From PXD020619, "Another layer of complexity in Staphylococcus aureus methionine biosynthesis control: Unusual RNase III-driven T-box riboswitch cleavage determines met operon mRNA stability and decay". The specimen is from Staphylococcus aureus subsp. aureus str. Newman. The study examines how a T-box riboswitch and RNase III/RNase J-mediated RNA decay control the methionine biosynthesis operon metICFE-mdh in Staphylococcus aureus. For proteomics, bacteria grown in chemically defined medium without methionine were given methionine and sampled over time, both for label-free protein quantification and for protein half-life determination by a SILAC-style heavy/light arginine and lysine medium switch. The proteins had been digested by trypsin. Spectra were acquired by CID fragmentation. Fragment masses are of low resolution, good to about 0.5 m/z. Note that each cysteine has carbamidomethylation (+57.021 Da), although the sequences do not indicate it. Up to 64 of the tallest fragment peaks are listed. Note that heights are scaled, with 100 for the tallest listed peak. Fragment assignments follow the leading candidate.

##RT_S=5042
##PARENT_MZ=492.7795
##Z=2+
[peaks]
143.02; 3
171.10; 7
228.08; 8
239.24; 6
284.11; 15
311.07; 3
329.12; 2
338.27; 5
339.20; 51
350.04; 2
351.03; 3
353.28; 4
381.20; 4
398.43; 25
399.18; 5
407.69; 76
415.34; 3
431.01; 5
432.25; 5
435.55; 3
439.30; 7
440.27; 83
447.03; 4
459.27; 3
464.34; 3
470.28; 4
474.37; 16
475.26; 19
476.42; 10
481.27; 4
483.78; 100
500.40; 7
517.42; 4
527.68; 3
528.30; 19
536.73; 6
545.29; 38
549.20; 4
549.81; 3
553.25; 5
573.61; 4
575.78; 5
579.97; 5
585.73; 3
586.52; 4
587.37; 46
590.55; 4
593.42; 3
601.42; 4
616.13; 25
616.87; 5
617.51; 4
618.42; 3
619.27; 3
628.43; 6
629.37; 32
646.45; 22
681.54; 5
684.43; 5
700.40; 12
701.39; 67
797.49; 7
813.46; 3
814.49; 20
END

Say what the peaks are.
339.20 is y3 +PGR(+10), 440.27 is y4 +T, 587.37 is y5 +F, 701.39 is y6 +N, 814.49 is y7 +L, 407.69 is y7^2, 171.10 is b2 +GI, 284.11 is b3 +L, 545.29 is b5 +NF, 646.45 is b6 +T, 684.43 is y6-17, 797.49 is y7-17, 381.20 is b4-17, 528.30 is b5-17, 628.43 is b6-18, 629.37 is b6-17, 483.78 is precursor-18^2

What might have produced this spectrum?
1. GILNFTPGR(+10) (0.99)